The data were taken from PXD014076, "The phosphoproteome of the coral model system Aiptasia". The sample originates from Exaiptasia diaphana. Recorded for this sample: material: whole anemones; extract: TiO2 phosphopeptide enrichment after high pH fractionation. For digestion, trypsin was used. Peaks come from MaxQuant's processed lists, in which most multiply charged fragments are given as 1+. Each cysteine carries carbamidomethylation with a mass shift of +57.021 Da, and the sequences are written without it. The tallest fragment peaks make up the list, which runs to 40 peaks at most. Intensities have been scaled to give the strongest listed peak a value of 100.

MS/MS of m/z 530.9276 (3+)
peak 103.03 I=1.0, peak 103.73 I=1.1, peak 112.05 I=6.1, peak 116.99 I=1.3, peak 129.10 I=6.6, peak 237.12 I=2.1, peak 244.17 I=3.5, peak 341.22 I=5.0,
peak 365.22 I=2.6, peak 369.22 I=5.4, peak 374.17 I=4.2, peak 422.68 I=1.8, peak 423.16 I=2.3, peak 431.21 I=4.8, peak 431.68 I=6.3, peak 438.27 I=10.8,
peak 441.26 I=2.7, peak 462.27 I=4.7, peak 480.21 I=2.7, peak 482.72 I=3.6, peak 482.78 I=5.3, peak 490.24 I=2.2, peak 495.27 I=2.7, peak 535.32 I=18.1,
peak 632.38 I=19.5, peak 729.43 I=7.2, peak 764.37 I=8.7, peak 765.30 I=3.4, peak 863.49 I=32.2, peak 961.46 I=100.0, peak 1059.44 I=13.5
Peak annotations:
y1-H2O+	129.10
y2+	244.17
y3+	341.22
y7++	365.22
b8-NH3++	423.16
b9-H3PO4++	431.21
b8++	431.68
y4+	438.27
y9++	462.27
b9++	480.21
y5+	535.32
y6+	632.38
y7+	729.43
b8-H3PO4+	764.37
b7+	765.30
Ranking: {"S[Phospho]NSGNKPPPPPPPPK": 0.60, "SNS[Phospho]GNKPPPPPPPPK": 0.35}